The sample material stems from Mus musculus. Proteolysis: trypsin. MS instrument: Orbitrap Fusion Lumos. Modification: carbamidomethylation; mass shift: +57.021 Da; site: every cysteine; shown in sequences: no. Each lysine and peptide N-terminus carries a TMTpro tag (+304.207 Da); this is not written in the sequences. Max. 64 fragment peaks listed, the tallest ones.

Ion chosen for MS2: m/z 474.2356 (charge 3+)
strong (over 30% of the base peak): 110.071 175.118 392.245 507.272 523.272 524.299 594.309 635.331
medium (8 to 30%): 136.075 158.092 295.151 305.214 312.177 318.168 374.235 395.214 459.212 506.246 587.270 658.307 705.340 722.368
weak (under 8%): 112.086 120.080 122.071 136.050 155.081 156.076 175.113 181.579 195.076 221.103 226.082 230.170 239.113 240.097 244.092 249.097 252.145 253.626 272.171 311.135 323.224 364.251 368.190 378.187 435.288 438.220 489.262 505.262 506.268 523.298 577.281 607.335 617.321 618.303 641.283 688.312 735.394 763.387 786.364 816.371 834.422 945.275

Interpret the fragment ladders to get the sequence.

With m/z 474.2356 and charge 3+, the precursor has a neutral mass of 1419.685 Da.

y-ion series, C-terminus onward, starting at 19.018 (water plus a proton):
y1 175.118: +156.100 = R
y2 312.177: +137.059 = H
y3 459.212: +147.035 = M(+15.99)
y4 587.270: +128.058 = Q
y5 658.307: +71.037 = A
y6 786.364: +128.057 = Q
Difference between MH+ and the last y ion: 634.33 = an unresolved gap

b ladder as read from the N-terminus, with a proton (1.007) as the base:
b1 392.245: +391.238 = S with the terminal +304.21
b2 507.272: +115.027 = D
b3 635.331: +128.059 = Q
b4 763.387: +128.056 = Q
b5 834.422: +71.035 = A

The peptide comes out as SDQQAQM(ox)HR, calculated mass 1419.685 Da.

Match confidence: 0.99
Ion assignments:
| m/z | ion |
|---|---|
| 110.07 | imm(H) |
| 112.09 | imm(R-17) |
| 158.09 | y1-17 |
| 175.12 | y1 |
| 244.09 | DQ internal |
| 295.15 | y2-17 |
| 305.21 | cleaved tag |
| 312.18 | y2 |
| 364.25 | a1 |
| 392.25 | b1 |
| 395.21 | y3-64 |
| 459.21 | y3 |
| 489.26 | b2-18 |
| 507.27 | b2 |
| 523.27 | y4-64 |
| 587.27 | y4 |
| 594.31 | y5-64 |
| 607.34 | a3 |
| 617.32 | b3-18 |
| 618.30 | b3-17 |
| 635.33 | b3 |
| 641.28 | y5-17 |
| 658.31 | y5 |
| 722.37 | y6-64 |
| 735.39 | a4 |
| 763.39 | b4 |
| 786.36 | y6 |
| 834.42 | b5 |